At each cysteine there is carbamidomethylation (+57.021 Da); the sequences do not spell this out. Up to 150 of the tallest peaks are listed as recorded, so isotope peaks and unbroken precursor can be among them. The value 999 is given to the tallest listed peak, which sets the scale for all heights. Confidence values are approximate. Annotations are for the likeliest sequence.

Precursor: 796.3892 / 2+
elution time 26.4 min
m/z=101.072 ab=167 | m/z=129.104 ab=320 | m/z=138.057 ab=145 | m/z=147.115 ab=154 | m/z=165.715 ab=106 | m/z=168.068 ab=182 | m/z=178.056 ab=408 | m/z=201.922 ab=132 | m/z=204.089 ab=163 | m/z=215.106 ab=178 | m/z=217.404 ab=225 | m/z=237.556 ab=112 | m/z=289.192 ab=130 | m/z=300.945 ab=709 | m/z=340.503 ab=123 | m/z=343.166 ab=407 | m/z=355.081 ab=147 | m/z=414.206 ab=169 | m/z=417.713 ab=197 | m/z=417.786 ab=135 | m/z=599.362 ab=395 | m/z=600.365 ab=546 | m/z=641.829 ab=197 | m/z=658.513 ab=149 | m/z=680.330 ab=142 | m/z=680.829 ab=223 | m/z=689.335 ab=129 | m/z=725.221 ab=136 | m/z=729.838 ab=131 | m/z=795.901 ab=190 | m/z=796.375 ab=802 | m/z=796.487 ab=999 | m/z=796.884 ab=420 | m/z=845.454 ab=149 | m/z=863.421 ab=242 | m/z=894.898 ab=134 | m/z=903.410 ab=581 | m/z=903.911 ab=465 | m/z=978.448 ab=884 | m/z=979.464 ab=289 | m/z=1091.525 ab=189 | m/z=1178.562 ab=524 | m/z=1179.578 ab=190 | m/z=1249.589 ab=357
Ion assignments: 147.115 (y1 +K), 863.421 (y8), 978.448 (y9 +N[Deamidated]), 1091.525 (y10 +L), 1178.562 (y11 +S), 1249.589 (y12 +A), 689.335 (y13^2 +Q), 215.106 (b2 +VD), 343.166 (b3 +Q), 414.206 (b4 +A), 129.104 (y1-H2O), 680.330 (y13-H2O^2), 680.829 (y13-NH3^2), 101.072 (imm. Q)
Interpretation: VDQASLN[Deamidated]GESDEAKK - 0.99
Modifications: deamidation on N7; Formula: C64H106N18O29; Calculated monoisotopic mass: 1590.7373 Da; Backbone bonds with an ion: 7 of 14; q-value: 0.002; Species: Carnobacterium maltaromaticum; Precursor neutral mass: 1590.764 Da; Order taken from the database: V1-D2, G8-K14

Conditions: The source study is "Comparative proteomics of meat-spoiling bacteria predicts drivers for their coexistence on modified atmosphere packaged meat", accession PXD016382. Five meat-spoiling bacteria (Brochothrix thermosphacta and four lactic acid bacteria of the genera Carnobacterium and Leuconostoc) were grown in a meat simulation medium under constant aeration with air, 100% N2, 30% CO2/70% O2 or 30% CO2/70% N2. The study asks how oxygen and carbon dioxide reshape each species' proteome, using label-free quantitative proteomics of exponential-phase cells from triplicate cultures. Recorded for this sample: material: bacterial cells; medium: meat simulation medium; time: exponential growth phase. Proteins were digested with trypsin. How were the spectra acquired? On Q Exactive HF-X, using HCD.